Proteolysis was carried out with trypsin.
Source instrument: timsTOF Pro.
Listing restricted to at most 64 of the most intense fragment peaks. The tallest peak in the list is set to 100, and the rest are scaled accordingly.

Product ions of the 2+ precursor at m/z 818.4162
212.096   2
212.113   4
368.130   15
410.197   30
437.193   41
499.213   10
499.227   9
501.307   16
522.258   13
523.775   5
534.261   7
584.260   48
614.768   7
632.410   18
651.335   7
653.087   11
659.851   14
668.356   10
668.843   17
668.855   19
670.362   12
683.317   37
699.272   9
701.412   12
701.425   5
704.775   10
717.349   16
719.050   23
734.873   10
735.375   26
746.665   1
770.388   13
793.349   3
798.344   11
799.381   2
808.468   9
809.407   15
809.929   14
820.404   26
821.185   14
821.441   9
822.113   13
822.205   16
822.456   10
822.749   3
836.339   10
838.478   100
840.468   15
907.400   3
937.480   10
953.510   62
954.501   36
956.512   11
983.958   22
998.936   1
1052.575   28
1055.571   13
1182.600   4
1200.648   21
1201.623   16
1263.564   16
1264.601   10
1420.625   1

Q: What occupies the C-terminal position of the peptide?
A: The residue is arginine (R).

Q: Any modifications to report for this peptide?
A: No, none.

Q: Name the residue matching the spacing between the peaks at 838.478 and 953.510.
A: Observed 115.032, residue mass 115.027, matched to aspartate (D).

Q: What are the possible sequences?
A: PAMHFVDHSLQVVR
P(correct): 0.99

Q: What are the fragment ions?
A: 838.478 is y7, 953.510 is y8, 584.260 is b5, 437.193 is b4, 1052.575 is y9, 668.855 is y11(2+), 501.307 is y4, 809.407 is prec-18(2+), 659.851 is y11-18(2+), 798.344 is b7, 499.227 is int. HFVD, 701.425 is y6

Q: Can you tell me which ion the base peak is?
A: The annotation at m/z 838.478 is y7, which stands for the last 7 residues (HSLQVVR), charge 1+.

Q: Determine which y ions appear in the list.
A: y4, y6, y7, y8, y9 and y11.

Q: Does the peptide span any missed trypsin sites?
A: None present.